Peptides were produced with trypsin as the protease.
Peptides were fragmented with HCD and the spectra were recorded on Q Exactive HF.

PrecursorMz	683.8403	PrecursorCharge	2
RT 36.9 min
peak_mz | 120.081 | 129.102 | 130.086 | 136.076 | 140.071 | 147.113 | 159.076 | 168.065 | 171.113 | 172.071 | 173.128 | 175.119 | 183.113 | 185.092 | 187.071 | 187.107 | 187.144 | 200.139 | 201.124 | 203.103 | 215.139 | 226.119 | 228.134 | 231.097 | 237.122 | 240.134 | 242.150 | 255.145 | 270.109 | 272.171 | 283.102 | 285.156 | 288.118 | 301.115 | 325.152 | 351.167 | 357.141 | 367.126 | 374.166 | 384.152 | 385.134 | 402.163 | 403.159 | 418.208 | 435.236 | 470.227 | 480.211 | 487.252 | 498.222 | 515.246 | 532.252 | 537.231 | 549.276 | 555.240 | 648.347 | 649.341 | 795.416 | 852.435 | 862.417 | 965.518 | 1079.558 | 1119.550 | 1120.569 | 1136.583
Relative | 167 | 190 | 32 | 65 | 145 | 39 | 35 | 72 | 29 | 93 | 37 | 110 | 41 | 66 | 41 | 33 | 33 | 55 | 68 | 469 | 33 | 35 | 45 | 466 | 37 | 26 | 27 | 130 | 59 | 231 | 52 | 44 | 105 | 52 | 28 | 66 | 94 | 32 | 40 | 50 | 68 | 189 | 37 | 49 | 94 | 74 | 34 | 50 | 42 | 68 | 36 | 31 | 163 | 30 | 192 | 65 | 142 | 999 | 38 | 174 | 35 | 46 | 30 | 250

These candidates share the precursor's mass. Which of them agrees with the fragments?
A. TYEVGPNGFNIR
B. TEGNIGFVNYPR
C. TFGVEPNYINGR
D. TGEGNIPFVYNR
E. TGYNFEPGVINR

B: TEGNIGFVNYPR.

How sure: 0.99
Interpreted peaks:
  120.08 immonium F
  136.08 immonium Y
  159.08 internal-EG-CO
  171.11 internal-IG
  172.07 internal-GN
  175.12 y1
  187.07 internal-EG
  200.14 internal-NI-CO
  203.10 a2
  228.13 internal-NI
  231.10 b2
  255.15 y2-NH3
  270.11 b3-H2O
  272.17 y2
  283.10 internal-EGN-H2O
  285.16 internal-GNI
  288.12 b3
  301.12 internal-EGN
  374.17 a4
  384.15 b4-H2O
  385.13 b4-NH3
  402.16 b4
  418.21 y3-NH3
  435.24 y3
  487.25 a5
  498.22 b5-NH3
  515.25 b5
  532.25 y4-NH3
  549.28 y4
  555.24 b6-NH3
  648.35 y5
  795.42 y6
  852.44 y7
  965.52 y8
  1079.56 y9
  1119.55 y10-NH3
  1136.58 y10